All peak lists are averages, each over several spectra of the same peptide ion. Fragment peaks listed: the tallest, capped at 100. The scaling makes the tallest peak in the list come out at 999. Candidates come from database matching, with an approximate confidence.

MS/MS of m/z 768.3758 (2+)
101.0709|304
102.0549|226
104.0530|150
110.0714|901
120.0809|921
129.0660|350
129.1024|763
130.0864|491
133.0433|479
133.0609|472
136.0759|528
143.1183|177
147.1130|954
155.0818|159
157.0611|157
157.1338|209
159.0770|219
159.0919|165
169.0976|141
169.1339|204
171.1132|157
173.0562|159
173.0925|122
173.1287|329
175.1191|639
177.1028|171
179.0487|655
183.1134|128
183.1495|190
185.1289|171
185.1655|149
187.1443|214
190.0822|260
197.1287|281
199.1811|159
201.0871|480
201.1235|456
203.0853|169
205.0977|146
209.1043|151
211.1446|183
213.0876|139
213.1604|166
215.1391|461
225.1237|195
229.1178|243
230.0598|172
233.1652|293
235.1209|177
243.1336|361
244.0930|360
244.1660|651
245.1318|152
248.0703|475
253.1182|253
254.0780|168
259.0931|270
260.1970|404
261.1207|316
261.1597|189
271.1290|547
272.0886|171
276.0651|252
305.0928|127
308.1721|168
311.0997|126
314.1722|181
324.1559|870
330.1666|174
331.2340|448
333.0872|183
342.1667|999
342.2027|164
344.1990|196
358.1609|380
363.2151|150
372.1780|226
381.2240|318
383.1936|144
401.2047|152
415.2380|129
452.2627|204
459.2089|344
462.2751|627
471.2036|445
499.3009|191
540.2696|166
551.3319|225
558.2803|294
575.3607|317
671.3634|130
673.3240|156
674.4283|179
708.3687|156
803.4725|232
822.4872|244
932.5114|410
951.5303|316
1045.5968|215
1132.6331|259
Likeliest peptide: AGN(deam)C(cam)SLEEVIMAIK (secure)
Modifications: deamidation on N3 and carbamidomethylation on C4 | Chemical formula: C64H110N16O23S2 | Calculated monoisotopic mass: 1534.7371 Da | Matched intensity: 24% | Cleavages seen: 12 of 13 | Source protein: 2-isopropylmalate synthase (leuA, P09151) | Residues: 236-249
Labelled peaks: y1 (147.1130); y1-H2O (129.1024); y4 (462.2751); y1-NH3 (130.0864); immonium C(cam) (133.0433); y3 (331.2340); y8 (932.5114); y2 (260.1970); b3 (244.0930); b2 (129.0660); y5 (575.3607); a2 (101.0709); y10 (1132.6331); y7 (803.4725); immonium E (102.0549); y9 (1045.5968); y6 (674.4283); immonium M (104.0530)

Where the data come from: Origin (species): Escherichia coli. Precursor fragmentation: HCD.